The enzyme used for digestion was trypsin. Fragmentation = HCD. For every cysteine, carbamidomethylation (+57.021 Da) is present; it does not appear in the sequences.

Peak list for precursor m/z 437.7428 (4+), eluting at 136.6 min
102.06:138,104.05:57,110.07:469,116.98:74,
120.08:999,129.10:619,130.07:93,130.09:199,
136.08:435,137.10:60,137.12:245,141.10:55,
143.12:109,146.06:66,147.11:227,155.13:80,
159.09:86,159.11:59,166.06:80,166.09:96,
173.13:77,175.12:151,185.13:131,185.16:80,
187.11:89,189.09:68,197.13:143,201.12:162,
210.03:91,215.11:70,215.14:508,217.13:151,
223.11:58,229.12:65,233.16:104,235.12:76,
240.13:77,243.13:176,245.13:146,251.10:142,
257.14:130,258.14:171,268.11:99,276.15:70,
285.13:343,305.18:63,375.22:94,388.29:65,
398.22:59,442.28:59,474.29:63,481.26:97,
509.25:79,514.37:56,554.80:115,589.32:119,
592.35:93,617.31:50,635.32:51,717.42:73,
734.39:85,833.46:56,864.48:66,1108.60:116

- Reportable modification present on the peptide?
  No modification to report.

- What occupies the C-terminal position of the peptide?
  Lysine, symbol K.

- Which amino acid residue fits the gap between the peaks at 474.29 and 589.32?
  gap=115.03; residue=aspartate (D); residue mass=115.03

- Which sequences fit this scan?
  LEIFHPFFKDVVEK (confident, 99%)

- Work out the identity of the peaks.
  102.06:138 E immonium,104.05:57 unassigned,110.07:469 H immonium,116.98:74 unassigned,
120.08:999 F immonium,129.10:619 y1-H2O,130.07:93 unassigned,130.09:199 y1-NH3,
136.08:435 unassigned,137.10:60 unassigned,137.12:245 unassigned,141.10:55 unassigned,
143.12:109 unassigned,146.06:66 unassigned,147.11:227 y1,155.13:80 unassigned,
159.09:86 unassigned,159.11:59 unassigned,166.06:80 unassigned,166.09:96 unassigned,
173.13:77 unassigned,175.12:151 unassigned,185.13:131 unassigned,185.16:80 unassigned,
187.11:89 unassigned,189.09:68 unassigned,197.13:143 unassigned,201.12:162 unassigned,
210.03:91 unassigned,215.11:70 unassigned,215.14:508 a2,217.13:151 unassigned,
223.11:58 unassigned,229.12:65 unassigned,233.16:104 unassigned,235.12:76 unassigned,
240.13:77 unassigned,243.13:176 b2,245.13:146 unassigned,251.10:142 unassigned,
257.14:130 unassigned,258.14:171 y2-H2O,268.11:99 unassigned,276.15:70 y2,
285.13:343 unassigned,305.18:63 unassigned,375.22:94 y3,388.29:65 unassigned,
398.22:59 int IFH,442.28:59 unassigned,474.29:63 y4,481.26:97 unassigned,
509.25:79 unassigned,514.37:56 unassigned,554.80:115 y9++,589.32:119 y5,
592.35:93 unassigned,617.31:50 unassigned,635.32:51 int PFFKD,717.42:73 y6,
734.39:85 int PFFKDV,833.46:56 unassigned,864.48:66 y7,1108.60:116 y9

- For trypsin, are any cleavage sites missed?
  1 missed, following K9.

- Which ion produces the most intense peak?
  The identity of the m/z 120.08 peak is F immonium: the immonium ion of phenylalanine.